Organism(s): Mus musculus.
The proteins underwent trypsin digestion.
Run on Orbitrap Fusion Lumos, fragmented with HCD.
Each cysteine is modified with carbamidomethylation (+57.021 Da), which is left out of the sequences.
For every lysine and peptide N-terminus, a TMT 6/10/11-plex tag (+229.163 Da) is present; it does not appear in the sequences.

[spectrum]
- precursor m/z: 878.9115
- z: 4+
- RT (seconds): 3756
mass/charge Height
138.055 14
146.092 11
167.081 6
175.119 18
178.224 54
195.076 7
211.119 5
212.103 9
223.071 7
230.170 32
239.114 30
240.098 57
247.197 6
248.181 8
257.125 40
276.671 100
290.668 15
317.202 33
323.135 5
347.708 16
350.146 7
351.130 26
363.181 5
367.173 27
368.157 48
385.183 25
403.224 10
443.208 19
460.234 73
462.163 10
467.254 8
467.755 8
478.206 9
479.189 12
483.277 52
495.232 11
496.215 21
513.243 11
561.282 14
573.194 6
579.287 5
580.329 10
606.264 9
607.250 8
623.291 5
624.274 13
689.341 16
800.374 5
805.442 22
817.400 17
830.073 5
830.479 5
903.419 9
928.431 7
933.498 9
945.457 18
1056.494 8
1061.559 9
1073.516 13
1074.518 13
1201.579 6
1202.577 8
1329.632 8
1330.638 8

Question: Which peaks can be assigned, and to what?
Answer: 175.119 is y1 | 363.181 is y3 | 460.234 is y4 | 561.282 is y5 | 689.341 is y6 | 817.400 is y7 | 945.457 is y8 | 1073.516 is y9 | 1201.579 is y10 | 1329.632 is y11 | 317.202 is b1 | 903.419 is b6 | 443.208 is y4-NH3 | 800.374 is y7-NH3 | 928.431 is y8-NH3 | 1056.494 is y9-NH3 | 483.277 is b3-H3PO4 | 580.329 is b4-H3PO4 | 805.442 is b6-H3PO4 | 933.498 is b7-H3PO4 | 1061.559 is b8-H3PO4 | 385.183 is int QQQ | 513.243 is int QQQQ | 579.287 is int PPQQQ | 230.170 is tag ion | 1074.518 is y9+i | 1330.638 is y11+i

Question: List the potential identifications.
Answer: SPS[+79.9663]PPQQQQQQQQQQQQQQQQQTPGMR - 98%

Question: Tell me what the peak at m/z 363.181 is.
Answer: Ion: y3. m/z: 363.181. Corresponds to the last 3 residues (GMR), charge 1+.

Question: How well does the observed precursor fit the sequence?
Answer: From the calculated m/z, 878.9127, an error of -1.3 ppm follows.

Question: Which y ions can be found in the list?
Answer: y1, y3, y4, y5, y6, y7, y8, y9, y10 and y11.

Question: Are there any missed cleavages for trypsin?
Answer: No missed sites.